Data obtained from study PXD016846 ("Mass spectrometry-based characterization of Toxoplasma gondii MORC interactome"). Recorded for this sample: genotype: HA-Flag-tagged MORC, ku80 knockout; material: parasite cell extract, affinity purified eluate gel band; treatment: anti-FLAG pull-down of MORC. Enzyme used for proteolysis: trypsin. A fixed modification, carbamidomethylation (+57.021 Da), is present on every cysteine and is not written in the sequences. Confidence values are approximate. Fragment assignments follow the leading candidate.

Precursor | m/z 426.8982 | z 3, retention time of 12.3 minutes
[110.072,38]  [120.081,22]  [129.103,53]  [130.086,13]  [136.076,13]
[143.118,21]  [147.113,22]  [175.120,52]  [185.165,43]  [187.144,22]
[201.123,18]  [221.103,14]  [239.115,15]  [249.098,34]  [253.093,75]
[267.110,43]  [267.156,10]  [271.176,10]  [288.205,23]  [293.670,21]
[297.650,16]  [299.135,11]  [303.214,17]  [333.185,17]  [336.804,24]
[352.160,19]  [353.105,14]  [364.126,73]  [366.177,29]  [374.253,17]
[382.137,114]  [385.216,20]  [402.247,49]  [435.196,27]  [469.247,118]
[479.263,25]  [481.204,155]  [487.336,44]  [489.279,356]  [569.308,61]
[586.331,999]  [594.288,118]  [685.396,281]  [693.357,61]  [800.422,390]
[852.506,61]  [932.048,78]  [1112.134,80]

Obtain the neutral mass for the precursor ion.
Applying (m/z − 1.00728) × 3 yields 1277.673 Da.

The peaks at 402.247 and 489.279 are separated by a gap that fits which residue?
The distance between the peaks is 87.032, which fits the residue mass of serine (S), 87.032.

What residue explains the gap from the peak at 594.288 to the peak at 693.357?
The gap comes to 99.069. The residue that fits is valine (V), residue mass 99.068.

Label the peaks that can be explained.
* 175.12 = y1 +R
* 288.21 = y2 +L
* 402.25 = y3 +N
* 489.28 = y4 +S
* 586.33 = y5 +P
* 293.67 = y5++
* 685.40 = y6 +V
* 800.42 = y7 +D
* 469.25 = y8++ +H
* 479.26 = b4
* 594.29 = b5 +D
* 297.65 = b5++
* 693.36 = b6 +V
* 271.18 = y2-NH3
* 385.22 = y3-NH3
* 569.31 = y5-NH3
* 185.17 = a2
* 239.12 = int. EH-CO
* 249.10 = int. EH-H2O
* 253.09 = int. HD
* 267.11 = int. EH
* 299.14 = int. PSN
* 352.16 = int. HDV
* 364.13 = int. EHD-H2O
* 366.18 = int. VEH
* 382.14 = int. EHD
* 481.20 = int. VEHD
* 110.07 = imm(H)

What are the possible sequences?
1. IVEHDVPSNLR (confident, 99%)

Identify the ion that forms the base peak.
The peak at m/z 586.331 belongs to y5, i.e. the last 5 residues (PSNLR), charge 1+.

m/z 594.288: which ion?
m/z 594.288: b5, the first 5 residues (IVEHD), charge 1+.

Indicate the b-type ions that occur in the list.
b4, b5 and b6.